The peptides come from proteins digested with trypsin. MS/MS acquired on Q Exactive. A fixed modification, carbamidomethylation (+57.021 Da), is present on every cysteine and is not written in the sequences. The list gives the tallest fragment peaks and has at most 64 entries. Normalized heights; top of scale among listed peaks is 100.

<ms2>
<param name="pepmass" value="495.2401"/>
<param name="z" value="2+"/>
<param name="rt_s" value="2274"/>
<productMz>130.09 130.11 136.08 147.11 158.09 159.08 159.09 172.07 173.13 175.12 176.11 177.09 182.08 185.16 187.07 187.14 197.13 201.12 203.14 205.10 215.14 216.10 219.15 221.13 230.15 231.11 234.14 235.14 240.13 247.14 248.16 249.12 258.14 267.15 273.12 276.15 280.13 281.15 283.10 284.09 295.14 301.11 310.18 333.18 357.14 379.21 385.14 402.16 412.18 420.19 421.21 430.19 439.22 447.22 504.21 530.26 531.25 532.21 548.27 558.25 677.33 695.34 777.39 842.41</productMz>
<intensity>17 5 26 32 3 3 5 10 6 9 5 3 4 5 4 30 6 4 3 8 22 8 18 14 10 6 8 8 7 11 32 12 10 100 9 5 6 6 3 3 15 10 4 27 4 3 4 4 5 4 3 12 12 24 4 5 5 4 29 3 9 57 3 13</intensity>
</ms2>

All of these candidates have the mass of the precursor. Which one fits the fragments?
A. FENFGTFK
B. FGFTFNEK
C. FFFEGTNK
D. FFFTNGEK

D, i.e. FFFTNGEK. How many b and y ions does each candidate match? 2 for A, 4 for B, 5 for C and 8 for D.

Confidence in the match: 0.99
Ion assignments: 147.11 (y1), 276.15 (y2), 333.18 (y3), 447.22 (y4), 548.27 (y5), 695.34 (y6), 842.41 (y7), 295.14 (b2), 130.09 (y1-NH3), 258.14 (y2-H2O), 430.19 (y4-NH3), 530.26 (y5-H2O), 531.25 (y5-NH3), 677.33 (y6-H2O), 267.15 (a2), 159.08 (internal-GE-CO), 172.07 (internal-NG), 187.07 (internal-GE), 216.10 (internal-TN), 221.13 (internal-FT-CO), 231.11 (internal-FT-H2O), 249.12 (internal-FT), 273.12 (internal-TNG), 283.10 (internal-NGE-H2O), 301.11 (internal-NGE), 402.16 (internal-TNGE), 420.19 (internal-FTNG)